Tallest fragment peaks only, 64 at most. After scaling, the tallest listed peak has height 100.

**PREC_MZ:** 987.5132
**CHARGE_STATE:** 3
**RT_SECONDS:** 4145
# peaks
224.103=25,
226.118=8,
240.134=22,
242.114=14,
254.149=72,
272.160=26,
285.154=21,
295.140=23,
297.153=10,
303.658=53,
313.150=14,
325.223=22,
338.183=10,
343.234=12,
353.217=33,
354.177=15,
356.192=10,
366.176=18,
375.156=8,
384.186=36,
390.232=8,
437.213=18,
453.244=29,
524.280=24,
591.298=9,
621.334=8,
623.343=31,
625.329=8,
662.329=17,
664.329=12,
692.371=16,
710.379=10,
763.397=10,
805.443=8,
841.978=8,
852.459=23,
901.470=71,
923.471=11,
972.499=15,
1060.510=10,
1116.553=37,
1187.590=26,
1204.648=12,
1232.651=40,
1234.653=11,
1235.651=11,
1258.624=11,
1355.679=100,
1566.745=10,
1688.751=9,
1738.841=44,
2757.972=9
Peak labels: internal-PGS-H2O = 224.103 | internal-PAG = 226.118 | internal-AAP = 240.134 | internal-PGS = 242.114 | b3-H2O = 254.149 | b3 = 272.160 | internal-GGAV = 285.154 | internal-AAPG = 297.153 | internal-APGS = 313.150 | b4-H2O = 353.217 | internal-PAGGA = 354.177 | internal-PGSAA = 384.186 | internal-PAGGAV = 453.244 | y4 = 591.298 | y5 = 662.329 | y8 = 901.470 | y9 = 972.499 | y11 = 1116.553 | y12 = 1187.590 | y13 = 1258.624 | y14 = 1355.679
Interpretation: LASVPAGGAVAVSAAPGSAAPAAGSAPAAAEEK[Carboxymethyl]K (0.35)
Measured neutral mass: 2959.518 Da

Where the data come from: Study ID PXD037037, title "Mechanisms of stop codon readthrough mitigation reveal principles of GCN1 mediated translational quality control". Species listed for the study: Caenorhabditis elegans and Homo sapiens. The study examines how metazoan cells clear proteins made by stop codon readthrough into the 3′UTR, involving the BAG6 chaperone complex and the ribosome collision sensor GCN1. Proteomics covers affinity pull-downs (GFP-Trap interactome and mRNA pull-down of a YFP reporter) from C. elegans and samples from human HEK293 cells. Enzyme used for proteolysis: trypsin. MS instrument: Q Exactive HF | fragmentation: HCD.